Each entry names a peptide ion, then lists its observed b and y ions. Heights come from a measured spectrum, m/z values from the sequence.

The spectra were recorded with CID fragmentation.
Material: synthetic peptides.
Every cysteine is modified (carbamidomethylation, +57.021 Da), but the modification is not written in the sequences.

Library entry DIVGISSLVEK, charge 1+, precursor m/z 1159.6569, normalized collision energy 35
375.224	9	y3
385.208	25	b4
488.308	21	y4
498.292	34	b5
575.340	32	y5
585.324	11	b6
662.372	88	y6
672.356	23	b7
775.456	17	y7
785.440	50	b8
832.477	100	y8
884.509	60	b9
931.546	52	y9
1013.551	30	b10
1044.630	98	y10

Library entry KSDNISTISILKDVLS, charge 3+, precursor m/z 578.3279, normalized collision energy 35
166.084	1	b3 2+
216.134	1	b2
219.134	4	y2
223.106	1	b4 2+
279.648	1	b5 2+
281.166	1	y5 2+
318.202	1	y3
323.164	1	b6 2+
331.161	1	b3
337.708	1	y6 2+
373.688	1	b7 2+
394.250	1	y7 2+
430.230	2	b8 2+
433.229	1	y4
437.766	2	y8 2+
445.204	1	b4
473.746	4	b9 2+
494.308	2	y9 2+
530.288	4	b10 2+
558.288	3	b5
561.324	15	y5
586.830	5	b11 2+
588.348	1	y11 2+
645.320	1	b6
650.877	3	b12 2+
674.408	15	y6
708.391	12	b13 2+
746.368	5	b7
757.925	87	b14 2+
759.425	23	y14 2+
787.492	3	y7
802.941	1	y15 2+
814.467	100	b15 2+
859.452	4	b8
874.524	3	y8
946.484	2	b9
987.608	1	y9
1059.568	2	b10
1088.656	1	y10
1172.652	1	b11
1175.688	1	y11
1288.772	1	y12

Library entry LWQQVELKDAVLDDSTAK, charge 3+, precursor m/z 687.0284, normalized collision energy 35
203.618	1	y4 2+
218.150	1	y2
261.132	2	y5 2+
300.171	16	b2
319.198	2	y3
375.187	6	y7 2+
406.230	7	y4
424.722	14	y8 2+
428.229	21	b3
460.240	4	y9 2+
513.293	6	b8 2+
517.754	4	y10 2+
521.257	15	y5
556.288	11	b4
570.806	17	b9 2+
606.325	56	b10 2+
636.284	51	y6
638.343	23	y12 2+
655.356	64	b5
655.859	64	b11 2+
702.864	9	y13 2+
712.401	20	b12 2+
749.368	93	y7
752.399	11	y14 2+
784.399	12	b6
816.428	24	y15 2+
827.428	5	b14 2+
848.436	36	y8
870.944	14	b15 2+
880.457	100	y16 2+
897.483	11	b7
919.473	11	y9
921.468	12	b16 2+
956.986	5	b17 2+
973.497	14	y17 2+
1025.578	3	b8
1034.500	10	y10
1140.605	3	b9
1211.642	7	b10
1275.679	1	y12
1310.710	3	b11

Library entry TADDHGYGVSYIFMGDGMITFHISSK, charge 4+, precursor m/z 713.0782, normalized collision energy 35
234.145	1	y2
240.134	1	y6 3+
270.606	1	b5 2+
286.164	1	y5 2+
288.119	1	b3
299.117	1	b6 2+
311.512	1	y8 3+
321.177	2	y3
355.192	1	y9 3+
374.199	1	y10 3+
380.648	1	b7 2+
403.146	1	b4
409.159	1	b8 2+
410.222	1	y7 2+
431.548	1	y12 3+
434.261	2	y4
458.693	3	b9 2+
466.764	1	y8 2+
475.228	1	y13 3+
502.209	7	b10 2+
532.284	1	y9 2+
540.205	1	b5
561.946	10	y15 3+
571.320	6	y5
583.741	18	b11 2+
597.226	1	b6
616.300	5	y16 3+
618.308	6	y11 2+
640.283	22	b12 2+
645.311	3	y17 3+
646.819	30	y12 2+
678.334	4	y18 3+
697.341	4	y19 3+
718.388	1	y6
751.695	1	y20 3+
760.290	2	b7
779.338	5	b14 2+
785.873	100	y14 2+
816.389	1	y22 3+
817.311	6	b8
819.436	7	y7
842.415	60	y15 2+
854.731	3	y23 3+
872.723	3	b24 3+
893.872	7	b17 2+
901.733	2	b25 3+
916.380	7	b9
916.753	7	y25 3+
923.947	21	y16 2+
932.520	6	y8
959.393	2	b18 2+
967.463	12	y17 2+
1003.412	5	b10
1016.997	1	y18 2+
1045.508	1	y19 2+
1063.560	1	y9
1066.459	1	b20 2+
1120.582	1	y10
1127.040	1	y20 2+
1166.475	8	b11
1208.522	1	b22 2+
1235.609	1	y11
1279.559	3	b12
1281.593	1	y23 2+
1292.630	1	y12
1426.627	1	b13

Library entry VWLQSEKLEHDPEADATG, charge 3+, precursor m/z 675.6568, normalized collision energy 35
248.124	8	y3
286.155	49	b2
363.151	6	y4
399.239	12	b3
434.188	7	y5
436.237	4	b7 2+
521.210	3	y10 2+
527.298	16	b4
557.301	10	b9 2+
563.231	8	y6
577.752	4	y11 2+
614.330	14	b5
641.799	98	y12 2+
660.284	17	y7
683.344	87	b11 2+
706.320	2	y13 2+
731.870	5	b12 2+
743.372	7	b6
749.836	9	y14 2+
775.310	4	y8
796.391	94	b13 2+
813.866	12	y15 2+
831.910	100	b14 2+
870.408	53	y16 2+
871.467	16	b7
912.369	2	y9
963.447	4	y17 2+
984.551	4	b8
1113.594	9	b9
1154.496	1	y11
1250.653	1	b10
1365.680	3	b11

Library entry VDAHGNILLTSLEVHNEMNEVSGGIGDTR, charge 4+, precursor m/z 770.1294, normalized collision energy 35
276.167	14	y2
281.153	1	y5 2+
286.140	1	b3
309.664	1	y6 2+
338.175	1	y7 2+
354.177	4	b7 2+
381.691	2	y8 2+
391.194	9	y3
423.199	7	b4
431.225	6	y9 2+
448.215	33	y4
467.261	2	b9 2+
480.220	1	b5
495.746	2	y10 2+
517.785	1	b10 2+
539.242	1	y15 3+
561.299	14	y5
561.301	14	b11 2+
572.265	1	y16 3+
594.263	3	b6
615.279	6	y17 3+
617.843	2	b12 2+
618.288	25	y12 2+
618.321	25	y6
658.663	4	b18 3+
675.342	38	y7
681.985	3	y19 3+
682.364	8	b13 2+
682.809	8	y13 2+
739.692	100	b20 3+
739.831	100	y14 2+
753.362	12	y21 3+
762.374	79	y8
772.714	2	b21 3+
791.057	1	y22 3+
800.428	2	b15 2+
808.360	4	y15 2+
820.732	10	b23 3+
828.751	1	y23 3+
839.739	45	b24 3+
857.450	7	b16 2+
857.894	7	y16 2+
861.442	9	y9
866.766	7	y24 3+
885.773	2	y25 3+
896.441	14	b26 3+
921.971	23	b17 2+
922.416	23	y17 2+
931.459	2	y26 3+
933.515	4	b9
934.784	7	b27 3+
955.138	14	y27 3+
968.466	3	b28 3+
978.958	7	y18 2+
987.491	45	b18 2+
990.485	2	y10
993.481	7	y28 3+
1022.474	3	y19 2+
1034.563	3	b10
1044.513	10	b19 2+
1072.997	3	y20 2+
1104.528	2	y11
1109.034	80	b20 2+
1121.595	1	b11
1129.540	2	y21 2+
1230.595	1	b23 2+
1234.679	1	b12
1242.624	3	y23 2+
1299.645	1	y24 2+
1363.722	1	b13
1364.611	1	y13
1714.781	1	y16

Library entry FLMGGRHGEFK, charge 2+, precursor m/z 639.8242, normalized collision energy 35
261.160	24	b2
294.181	51	y2
309.156	1	y5 2+
331.676	1	b6 2+
387.206	1	y6 2+
392.200	6	b3
400.205	1	b7 2+
415.717	1	y7 2+
423.224	3	y3
428.716	3	b8 2+
444.228	19	y8 2+
449.222	2	b4
480.245	13	y4
493.237	19	b9 2+
506.243	2	b5
509.748	74	y9 2+
566.771	60	b10 2+
617.304	31	y5
662.344	19	b6
773.405	4	y6
799.403	15	b7
830.427	10	y7
856.425	8	b8
887.448	53	y8
985.467	100	b9
1018.489	54	y9
1131.573	1	y10
1132.536	21	b10

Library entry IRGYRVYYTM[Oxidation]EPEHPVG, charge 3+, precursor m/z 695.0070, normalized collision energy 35
205.113	1	y4 2+
270.192	1	b2
272.160	11	y3
318.161	1	y6 2+
327.214	1	b3
373.227	1	b6 2+
409.219	1	y4
456.200	1	y8 2+
490.277	1	b4
536.290	1	b8 2+
538.262	1	y5
586.814	1	b9 2+
588.255	3	y10 2+
635.315	4	y6
646.378	2	b5
719.321	1	y12 2+
724.853	10	b11 2+
745.447	1	b6
764.357	1	y7
773.380	1	b12 2+
797.372	1	y13 2+
837.901	26	b13 2+
878.904	1	y14 2+
906.430	100	b14 2+
907.414	35	y15 2+
908.510	3	b7
911.393	1	y8
985.465	1	y16 2+
1004.491	1	b16 2+
1012.440	1	y9
1071.573	1	b8
1172.621	1	b9
1175.504	1	y10
1319.656	1	b10
1338.567	1	y11
1448.699	1	b11
1545.752	1	b12

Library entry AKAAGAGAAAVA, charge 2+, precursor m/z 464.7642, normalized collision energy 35
189.123	4	y2
200.139	10	b2
260.160	19	y3
264.150	1	b7 2+
271.176	4	b3
331.198	8	y4
335.188	6	b9 2+
342.214	6	b4
370.706	31	b10 2+
399.235	21	b5
402.235	19	y5
420.240	100	b11 2+
429.246	58	y11 2+
459.256	4	y6
470.272	4	b6
527.294	25	b7
530.293	9	y7
587.315	6	y8
598.331	18	b8
658.352	5	y9
669.368	36	b9
729.389	13	y10
740.405	15	b10
839.473	9	b11
857.484	1	y11

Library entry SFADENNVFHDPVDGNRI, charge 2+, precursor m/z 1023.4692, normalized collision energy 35
306.145	1	b3
402.246	1	y3
421.172	1	b4
459.267	34	y4
550.214	1	b5
574.294	11	y5
581.252	1	b10 2+
585.289	6	y10 2+
638.765	1	b11 2+
664.257	1	b6
673.363	2	y6
691.844	1	y12 2+
770.416	100	y7
778.300	4	b7
794.339	2	b14 2+
813.387	23	y14 2+
870.900	8	y15 2+
877.369	15	b8
885.442	22	y8
906.419	7	y16 2+
957.922	18	b17 2+
1022.501	1	y9
1024.437	1	b9
1161.496	24	b10
1169.570	34	y10
1268.638	6	y11
1276.523	70	b11
1373.576	1	b12
1382.681	3	y12
1472.644	11	b13
1496.724	2	y13
1587.671	31	b14
1625.767	2	y14
1644.693	1	b15
1740.794	1	y15
1758.735	1	b16
1811.831	1	y16

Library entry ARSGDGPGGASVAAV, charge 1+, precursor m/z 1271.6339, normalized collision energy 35
487.226	100	b5
544.247	2	b6
574.320	1	y7
698.322	3	b8
728.394	1	y9
755.343	1	b9
785.415	5	y10
826.380	3	b10
913.412	4	b11
1012.481	3	b12
1044.496	1	y13
1083.518	3	b13
1154.555	10	b14

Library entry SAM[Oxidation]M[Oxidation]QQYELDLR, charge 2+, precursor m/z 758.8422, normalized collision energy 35
288.203	36	y2
306.112	4	b3
403.230	26	y3
453.147	6	b4
516.314	28	y4
581.206	10	b5
606.290	3	y9 2+
645.357	35	y5
679.808	100	y10 2+
709.264	21	b6
715.326	11	y11 2+
808.420	44	y6
872.328	15	b7
936.479	26	y7
1001.370	15	b8
1064.537	15	y8
1114.454	22	b9
1211.573	23	y9
1229.481	18	b10
1342.565	8	b11
1358.608	1	y10